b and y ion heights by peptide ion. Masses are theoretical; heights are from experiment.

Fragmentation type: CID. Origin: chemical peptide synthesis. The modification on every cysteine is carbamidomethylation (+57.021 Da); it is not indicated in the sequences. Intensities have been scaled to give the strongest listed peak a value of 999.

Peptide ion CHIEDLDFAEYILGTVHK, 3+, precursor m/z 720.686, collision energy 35
242.648 36 y4²⁺
284.172 141 y2
298.097 161 b2
327.700 32 y6²⁺
328.129 17 b5²⁺
383.240 83 y3
384.242 55 y7²⁺
384.671 55 b6²⁺
411.181 153 b3
442.184 102 b7²⁺
484.288 167 y4
515.719 115 b8²⁺
530.295 57 y9²⁺
540.224 120 b4
541.309 939 y5
551.237 273 b9²⁺
565.814 119 y10²⁺
615.758 301 b10²⁺
639.348 294 y11²⁺
654.393 999 y6
655.250 576 b5
697.290 543 b11²⁺
753.404 290 y13²⁺
753.832 290 b12²⁺
767.477 452 y7
768.334 284 b6
810.374 166 b13²⁺
810.917 166 y14²⁺
875.438 328 y15²⁺
883.361 339 b7
889.409 76 b15²⁺
930.541 398 y8
931.980 586 y16²⁺
1000.510 61 y17²⁺
1007.472 291 b17²⁺
1030.430 174 b8
1059.583 183 y9
1101.467 154 b9
1130.620 83 y10
1230.510 310 b10
1277.689 22 y11
1392.716 14 y12
1393.573 131 b11
1506.657 31 b12
1619.741 7 b13
1620.827 7 y14
1876.879 5 b16

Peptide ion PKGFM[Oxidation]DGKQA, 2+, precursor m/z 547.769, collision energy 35
218.114 78 y2
226.155 105 b2
283.176 20 b3
289.144 1 b5²⁺
333.150 2 y6²⁺
346.208 13 y3
375.168 1 b7²⁺
403.230 191 y4
430.245 49 b4
435.195 3 y8²⁺
439.215 94 b8²⁺
499.242 176 y9²⁺
503.245 999 b9²⁺
518.257 52 y5
577.280 38 b5
665.292 36 y6
692.307 255 b6
749.329 26 b7
812.361 19 y7
869.382 402 y8
877.424 475 b8
997.477 9 y9

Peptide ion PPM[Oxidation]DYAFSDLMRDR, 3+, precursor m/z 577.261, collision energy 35
175.119 142 y1
195.113 27 b2
223.627 10 y3²⁺
289.147 24 y4²⁺
290.146 38 y2
342.148 17 b3
345.689 764 y5²⁺
403.203 64 y6²⁺
446.247 57 y3
446.719 57 y7²⁺
457.175 125 b4
520.253 158 y8²⁺
620.238 34 b5
637.303 699 y10²⁺
690.372 45 y5
691.276 82 b6
694.817 400 y11²⁺
720.818 44 b12²⁺
768.334 372 y12²⁺
778.331 999 b13²⁺
805.398 6 y6
816.861 785 y13²⁺
838.344 54 b7
892.431 14 y7
925.376 16 b8
1039.499 8 y8
1040.403 239 b9
1110.536 1 y9
1153.487 6 b10
1273.599 2 y10
1388.626 1 y11

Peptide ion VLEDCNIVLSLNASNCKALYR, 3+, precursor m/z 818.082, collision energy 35
338.182 10 y2
342.202 36 b3
405.718 7 y6²⁺
451.266 12 y3
457.229 37 b4
462.740 16 y7²⁺
506.256 21 y8²⁺
522.303 15 y4
541.774 9 y9²⁺
598.796 63 y10²⁺
617.260 17 b5
650.398 8 y5
655.338 60 y11²⁺
698.854 272 y12²⁺
731.303 24 b6
755.396 352 y13²⁺
804.930 665 y14²⁺
810.429 13 y6
844.387 58 b7
861.472 131 y15²⁺
918.493 230 y16²⁺
924.472 5 y7
943.455 31 b8
998.509 387 y17²⁺
1001.490 7 b18²⁺
1011.504 15 y8
1056.539 999 b9
1082.541 10 y9
1143.571 4 b10
1196.584 14 y10
1256.656 5 b11
1309.668 4 y11
1370.698 2 b12
1396.700 4 y12
1441.736 1 b13
1509.784 1 y13
1528.768 1 b14
1608.853 2 y14

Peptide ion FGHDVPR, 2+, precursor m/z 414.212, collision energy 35
175.119 10 y1
205.097 5 b2
272.172 55 y2
312.167 999 y5²⁺
327.156 1 b6²⁺
340.677 175 y6²⁺
342.156 70 b3
371.240 113 y3
457.183 57 b4
486.267 220 y4
556.251 42 b5
623.326 26 y5
653.304 3 b6
680.347 13 y6

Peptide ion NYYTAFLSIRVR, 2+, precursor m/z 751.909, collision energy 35
274.187 35 y2
278.114 60 b2
372.248 9 y6²⁺
430.288 32 y3
441.177 149 b3
445.782 30 y7²⁺
481.301 52 y8²⁺
531.825 68 y9²⁺
542.225 36 b4
543.373 57 y4
613.262 441 b5
613.356 441 y10²⁺
615.319 175 b10²⁺
630.405 131 y5
694.888 113 y11²⁺
743.489 999 y6
760.330 14 b6
873.414 292 b7
890.557 116 y7
960.446 9 b8
961.594 94 y8
1062.642 131 y9
1073.530 5 b9
1225.705 63 y10
1229.631 121 b10
1328.700 163 b11